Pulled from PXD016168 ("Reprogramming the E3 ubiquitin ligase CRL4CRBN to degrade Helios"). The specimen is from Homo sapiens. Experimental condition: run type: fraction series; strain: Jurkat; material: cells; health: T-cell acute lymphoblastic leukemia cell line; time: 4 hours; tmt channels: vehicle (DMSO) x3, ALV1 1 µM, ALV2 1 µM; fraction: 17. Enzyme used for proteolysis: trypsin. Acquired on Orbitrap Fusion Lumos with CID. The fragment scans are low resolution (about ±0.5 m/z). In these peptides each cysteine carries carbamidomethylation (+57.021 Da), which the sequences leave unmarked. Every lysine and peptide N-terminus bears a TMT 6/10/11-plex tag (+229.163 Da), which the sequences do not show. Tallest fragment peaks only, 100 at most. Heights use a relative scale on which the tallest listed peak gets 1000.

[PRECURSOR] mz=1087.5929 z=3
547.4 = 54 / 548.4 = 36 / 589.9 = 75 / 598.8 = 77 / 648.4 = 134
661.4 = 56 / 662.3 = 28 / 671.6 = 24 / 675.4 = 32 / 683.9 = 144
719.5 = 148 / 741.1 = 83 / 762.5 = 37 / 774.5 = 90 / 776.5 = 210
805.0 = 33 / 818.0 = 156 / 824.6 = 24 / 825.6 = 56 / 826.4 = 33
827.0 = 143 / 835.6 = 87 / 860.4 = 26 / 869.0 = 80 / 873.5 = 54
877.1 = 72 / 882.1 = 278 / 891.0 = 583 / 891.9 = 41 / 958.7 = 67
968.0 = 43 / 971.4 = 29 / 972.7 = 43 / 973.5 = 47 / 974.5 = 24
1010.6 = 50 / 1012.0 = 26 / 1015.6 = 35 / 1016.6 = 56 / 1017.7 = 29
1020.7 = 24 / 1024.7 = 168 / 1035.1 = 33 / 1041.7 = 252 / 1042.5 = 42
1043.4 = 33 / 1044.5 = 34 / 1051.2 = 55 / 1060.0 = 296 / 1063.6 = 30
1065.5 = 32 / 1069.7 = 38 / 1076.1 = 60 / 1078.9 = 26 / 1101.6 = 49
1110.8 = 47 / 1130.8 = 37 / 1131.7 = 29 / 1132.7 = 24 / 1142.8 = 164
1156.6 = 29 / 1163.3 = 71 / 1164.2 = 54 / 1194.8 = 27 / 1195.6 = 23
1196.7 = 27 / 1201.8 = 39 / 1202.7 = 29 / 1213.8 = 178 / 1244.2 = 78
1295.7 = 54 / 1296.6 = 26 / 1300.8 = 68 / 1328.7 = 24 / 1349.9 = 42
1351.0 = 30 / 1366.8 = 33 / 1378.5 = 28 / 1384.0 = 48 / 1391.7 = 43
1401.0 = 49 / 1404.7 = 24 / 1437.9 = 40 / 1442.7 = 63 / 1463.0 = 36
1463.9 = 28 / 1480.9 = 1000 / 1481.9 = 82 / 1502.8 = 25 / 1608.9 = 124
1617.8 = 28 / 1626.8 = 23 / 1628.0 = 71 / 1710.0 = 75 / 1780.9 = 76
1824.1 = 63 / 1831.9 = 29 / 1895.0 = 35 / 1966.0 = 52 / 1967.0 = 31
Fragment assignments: b10^2 at 648.4 | y6 at 661.4 | y6 isotope at 662.3 | b4 at 675.4 | b11^2 at 683.9 | b12^2 at 719.5 | y15^2 at 741.1 | b5 at 762.5 | y7 at 774.5 | b13^2 at 776.5 | y16^2 at 805.0 | b14-H2O^2 at 818.0 | b14^2 at 827.0 | y8 at 873.5 | b15-H2O^2 at 882.1 | b15^2 at 891.0 | b7 at 958.7 | b17^2 at 968.0 | y10 at 1041.7 | y10 isotope at 1042.5 | b19^2 at 1060.0 | y11 at 1142.8 | b22^2 at 1194.8 | y24^2 at 1201.8 | y12 at 1213.8 | b23^2 at 1244.2 | b10 at 1295.7 | b10 isotope at 1296.6 | b24^2 at 1300.8 | b11 at 1366.8 | y14 at 1384.0 | b26^2 at 1401.0 | b12 at 1437.9 | y15 at 1480.9 | y15 isotope at 1481.9 | y16 at 1608.9 | y17 at 1710.0 | b15 at 1780.9 | y18 at 1824.1 | y19 at 1895.0
Proposed sequence: FPSNSPVTHVAANTQPGLATPAVITVTANR 99%
Formula: C141[13C]4H235N40[15N]O44; Error: +1.6 ppm; Bond coverage: 19 of 29; Taxon: Homo sapiens; Order taken from the database: F1-N4, T8-V10, P21-A22, T25-V26, T27-R30